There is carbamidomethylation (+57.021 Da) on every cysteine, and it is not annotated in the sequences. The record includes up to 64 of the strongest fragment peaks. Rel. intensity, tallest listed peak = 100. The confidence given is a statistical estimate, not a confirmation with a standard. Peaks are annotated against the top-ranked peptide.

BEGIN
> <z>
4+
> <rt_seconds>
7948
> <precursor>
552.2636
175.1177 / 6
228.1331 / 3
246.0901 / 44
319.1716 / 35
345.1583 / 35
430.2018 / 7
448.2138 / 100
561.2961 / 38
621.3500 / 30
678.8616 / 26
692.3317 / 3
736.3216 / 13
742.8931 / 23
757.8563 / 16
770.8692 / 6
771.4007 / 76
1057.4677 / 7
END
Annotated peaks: y1+ +R 175.12, y3+ +SG 319.17, y4+ +E 448.21, y5+ +L 561.30, y6+ +M 692.33, b2+ +MN 246.09, b3+ +V 345.16, b14++ 757.86, y4-H2O+ 430.20
Candidate sequences:
  MNVISAKDHGEAFNMLESGR | good
Modified residues: none
Elemental formula: C92H148N28O31S2
Precursor error: -2.4 ppm
Bond coverage: 7 of 19
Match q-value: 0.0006
Source protein: Glutamate / aspartate ABC transporter-periplasmic binding protein (gltI, Q88NY2)
Residues: 179-198
Taxon: Pseudomonas putida
Precursor neutral mass: 2205.025 Da
Residues the ladder does not order: M1-N2, I4-N14, S18-G19

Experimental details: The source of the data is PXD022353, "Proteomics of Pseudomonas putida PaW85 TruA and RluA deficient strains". The specimen is from Pseudomonas putida KT2440. Proteins were proteolysed with trypsin. Instrument | LTQ Orbitrap XL.